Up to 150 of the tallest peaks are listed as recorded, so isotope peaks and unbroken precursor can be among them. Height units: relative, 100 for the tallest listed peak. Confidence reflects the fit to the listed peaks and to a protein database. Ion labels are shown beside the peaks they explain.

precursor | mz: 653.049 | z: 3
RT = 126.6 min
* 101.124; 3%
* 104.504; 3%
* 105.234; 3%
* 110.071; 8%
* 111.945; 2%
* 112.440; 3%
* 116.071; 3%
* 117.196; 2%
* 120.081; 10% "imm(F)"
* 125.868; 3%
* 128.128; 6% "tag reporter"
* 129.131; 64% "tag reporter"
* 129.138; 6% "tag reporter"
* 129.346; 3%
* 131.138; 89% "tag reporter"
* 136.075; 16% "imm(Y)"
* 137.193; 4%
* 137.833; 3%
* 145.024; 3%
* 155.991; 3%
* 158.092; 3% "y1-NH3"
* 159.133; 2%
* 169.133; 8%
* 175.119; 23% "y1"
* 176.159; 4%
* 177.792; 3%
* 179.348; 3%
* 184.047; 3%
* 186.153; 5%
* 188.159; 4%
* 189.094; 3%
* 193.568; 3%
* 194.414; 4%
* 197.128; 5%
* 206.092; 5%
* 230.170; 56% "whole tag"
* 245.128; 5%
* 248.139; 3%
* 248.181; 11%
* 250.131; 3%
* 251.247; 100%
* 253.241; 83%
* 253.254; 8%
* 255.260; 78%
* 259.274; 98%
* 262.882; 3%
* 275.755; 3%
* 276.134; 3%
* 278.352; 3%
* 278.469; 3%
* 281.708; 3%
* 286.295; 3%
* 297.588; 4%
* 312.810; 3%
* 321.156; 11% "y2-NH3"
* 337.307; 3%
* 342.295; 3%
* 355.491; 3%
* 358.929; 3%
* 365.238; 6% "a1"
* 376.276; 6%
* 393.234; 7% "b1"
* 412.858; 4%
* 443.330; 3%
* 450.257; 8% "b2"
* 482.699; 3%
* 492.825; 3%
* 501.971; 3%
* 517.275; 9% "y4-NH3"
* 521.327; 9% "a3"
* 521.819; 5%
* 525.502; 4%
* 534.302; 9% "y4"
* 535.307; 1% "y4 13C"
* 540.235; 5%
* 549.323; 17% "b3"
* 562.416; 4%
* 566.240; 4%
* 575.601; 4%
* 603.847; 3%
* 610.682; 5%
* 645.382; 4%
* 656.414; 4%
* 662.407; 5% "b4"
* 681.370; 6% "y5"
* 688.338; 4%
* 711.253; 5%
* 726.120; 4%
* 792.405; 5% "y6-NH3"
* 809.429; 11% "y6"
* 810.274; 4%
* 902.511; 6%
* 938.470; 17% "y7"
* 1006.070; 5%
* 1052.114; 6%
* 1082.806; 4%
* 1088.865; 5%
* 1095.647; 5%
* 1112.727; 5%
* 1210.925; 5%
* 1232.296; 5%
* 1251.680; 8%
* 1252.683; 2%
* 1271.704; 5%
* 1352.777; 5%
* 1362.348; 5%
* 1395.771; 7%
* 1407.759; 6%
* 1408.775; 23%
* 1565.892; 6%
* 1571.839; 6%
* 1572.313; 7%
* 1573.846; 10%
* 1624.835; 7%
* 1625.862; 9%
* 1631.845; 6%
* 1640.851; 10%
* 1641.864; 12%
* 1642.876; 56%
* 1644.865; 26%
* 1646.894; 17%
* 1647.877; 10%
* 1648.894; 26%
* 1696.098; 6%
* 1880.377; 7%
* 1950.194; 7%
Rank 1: (tmt)-YGVIK(tmt)EQFPVYR (very strong)
PTMs: a TMT 6/10/11-plex tag on the N-terminus and a TMT 6/10/11-plex tag on K5; Formula: C88[13C]8H147N19[15N]2O22; Calculated mass: 1956.1239 Da; Share of listed intensity explained: 29%; Backbone bonds with an ion: 9 of 11; Protein's organism: Mytilus galloprovincialis; Precursor neutral mass: 1956.125 Da

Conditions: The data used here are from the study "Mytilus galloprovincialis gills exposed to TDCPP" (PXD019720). The material is from Mytilus galloprovincialis. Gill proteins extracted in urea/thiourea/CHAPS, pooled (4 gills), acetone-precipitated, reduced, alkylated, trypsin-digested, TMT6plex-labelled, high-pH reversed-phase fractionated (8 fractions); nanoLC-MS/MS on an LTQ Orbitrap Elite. Experimental condition: run type: fraction series; material: gills; mixed conditions: control, solvent control (acetone) and TDCPP 10 µg/L at 7 and 28 days; extract: high pH reversed-phase peptide fraction; fraction: fraction 7. The digest was prepared with trypsin. Analysis was carried out on LTQ Orbitrap Elite.